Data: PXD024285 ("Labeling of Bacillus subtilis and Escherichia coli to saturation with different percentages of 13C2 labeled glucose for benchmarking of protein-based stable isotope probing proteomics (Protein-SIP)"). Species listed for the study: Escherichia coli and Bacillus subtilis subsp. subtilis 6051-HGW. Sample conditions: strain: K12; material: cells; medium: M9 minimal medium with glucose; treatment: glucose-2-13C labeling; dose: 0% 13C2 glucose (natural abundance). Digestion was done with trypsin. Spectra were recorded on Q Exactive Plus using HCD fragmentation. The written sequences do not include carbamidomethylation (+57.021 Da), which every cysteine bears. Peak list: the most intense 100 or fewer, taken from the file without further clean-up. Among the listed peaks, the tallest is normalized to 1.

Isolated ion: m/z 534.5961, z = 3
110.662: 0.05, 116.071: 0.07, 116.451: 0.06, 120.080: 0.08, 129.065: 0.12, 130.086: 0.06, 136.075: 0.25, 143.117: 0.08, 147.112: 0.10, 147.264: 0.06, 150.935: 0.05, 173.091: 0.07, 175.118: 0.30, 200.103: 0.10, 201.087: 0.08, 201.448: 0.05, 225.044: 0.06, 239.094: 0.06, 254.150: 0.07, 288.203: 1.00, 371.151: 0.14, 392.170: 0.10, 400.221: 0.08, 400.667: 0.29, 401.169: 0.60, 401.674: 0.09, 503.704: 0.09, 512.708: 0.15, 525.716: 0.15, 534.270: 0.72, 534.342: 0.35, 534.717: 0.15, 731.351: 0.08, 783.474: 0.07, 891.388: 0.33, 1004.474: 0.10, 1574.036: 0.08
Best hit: AGAEGIVLCTNTMHK (prob. 90%)
Modifications: only the fixed ones; Elemental formula: C66H112N20O22S2; Mass error: -2.3 ppm; Matched intensity: 14%; Bonds covered: 6 of 14; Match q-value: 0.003; From protein: L-aspartate/glutamate-specific racemase (ygeA, A0A0H3JGH6); Protein positions: 74-88; Protein's organism: Escherichia coli; Precursor neutral mass: 1600.766 Da; Order not shown by the fragments: A1-G2, E4-V7, T10-H14
Assigned peaks: b2 129.065, y1-NH3 130.086, y1 147.112, b3 200.103, y6 731.351, y7 891.388, y8 1004.474